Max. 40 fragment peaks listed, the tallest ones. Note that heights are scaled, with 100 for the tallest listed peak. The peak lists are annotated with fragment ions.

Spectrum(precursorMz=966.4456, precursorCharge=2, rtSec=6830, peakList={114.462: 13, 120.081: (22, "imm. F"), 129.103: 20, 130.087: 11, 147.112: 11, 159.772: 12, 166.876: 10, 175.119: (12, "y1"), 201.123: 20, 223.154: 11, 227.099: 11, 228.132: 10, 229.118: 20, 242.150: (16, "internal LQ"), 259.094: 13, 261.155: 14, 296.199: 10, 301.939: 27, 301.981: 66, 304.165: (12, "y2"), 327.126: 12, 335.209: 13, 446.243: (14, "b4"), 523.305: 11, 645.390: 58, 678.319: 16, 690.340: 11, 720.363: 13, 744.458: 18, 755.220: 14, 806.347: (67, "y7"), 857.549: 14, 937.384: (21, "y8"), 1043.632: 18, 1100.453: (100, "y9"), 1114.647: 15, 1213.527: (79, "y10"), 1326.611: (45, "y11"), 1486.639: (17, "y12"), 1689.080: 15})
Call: FGLQC(cam)IIYMGAQDMER - confident, 99%
Theoretical neutral mass: 1930.8740 Da
Mass error: +1.4 ppm
Explained intensity: 44%
Cleavages seen: 8 of 15
Order taken from the database: F1-Q4, G10-M14

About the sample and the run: The material is from Arabidopsis thaliana. Sample details: strain: Columbia-0; genotype: wild type. Proteins were subjected to digestion with trypsin. The mass spectrometer used was Q Exactive HF, with HCD as the fragmentation method.